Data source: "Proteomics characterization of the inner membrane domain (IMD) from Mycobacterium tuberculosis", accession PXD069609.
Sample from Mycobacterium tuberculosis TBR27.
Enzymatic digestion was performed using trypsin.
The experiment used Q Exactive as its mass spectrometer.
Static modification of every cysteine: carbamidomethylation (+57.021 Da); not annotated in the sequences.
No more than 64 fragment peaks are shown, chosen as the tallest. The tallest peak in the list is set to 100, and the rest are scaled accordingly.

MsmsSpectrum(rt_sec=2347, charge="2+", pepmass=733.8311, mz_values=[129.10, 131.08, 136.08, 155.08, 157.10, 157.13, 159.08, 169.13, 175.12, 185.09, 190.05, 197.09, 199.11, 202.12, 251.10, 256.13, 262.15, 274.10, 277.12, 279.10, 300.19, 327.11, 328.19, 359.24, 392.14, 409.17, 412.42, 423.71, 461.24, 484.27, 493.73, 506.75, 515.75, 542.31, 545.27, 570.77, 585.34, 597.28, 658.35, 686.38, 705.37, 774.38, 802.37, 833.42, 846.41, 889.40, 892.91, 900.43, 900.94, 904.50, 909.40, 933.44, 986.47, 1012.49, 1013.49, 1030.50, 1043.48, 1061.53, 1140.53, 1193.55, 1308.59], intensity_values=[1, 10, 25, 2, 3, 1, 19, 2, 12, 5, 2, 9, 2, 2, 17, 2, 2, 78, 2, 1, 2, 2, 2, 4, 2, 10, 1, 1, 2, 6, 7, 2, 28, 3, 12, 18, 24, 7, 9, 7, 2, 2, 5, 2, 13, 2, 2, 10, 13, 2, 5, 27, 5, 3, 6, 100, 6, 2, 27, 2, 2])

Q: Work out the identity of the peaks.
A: 175.12 (y1) | 359.24 (y3) | 585.34 (y5) | 686.38 (y6) | 846.41 (y7) | 423.71 (y7^2) | 933.44 (y8) | 1030.50 (y9) | 515.75 (y9^2) | 1193.55 (y10) | 597.28 (y10^2) | 1308.59 (y11) | 159.08 (b2) | 274.10 (b3) | 1012.49 (y9-H2O) | 506.75 (y9-H2O^2) | 131.08 (a2) | 157.10 (internal-PS-CO) | 185.09 (internal-PS) | 199.11 (internal-TP) | 251.10 (internal-DY-CO) | 279.10 (internal-DY) | 136.08 (Y immonium)

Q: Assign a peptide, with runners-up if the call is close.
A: {"SADYPSCTPEALR": 0.99}

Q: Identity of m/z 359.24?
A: The ion at m/z 359.24 is y3, corresponding to the last 3 residues (ALR), charge 1+.

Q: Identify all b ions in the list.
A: b2 and b3.

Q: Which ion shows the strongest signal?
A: m/z 1030.50 = y9; the last 9 residues (PSCTPEALR), charge 1+.

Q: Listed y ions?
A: y1, y3, y5, y6, y7, y8, y9, y10 and y11.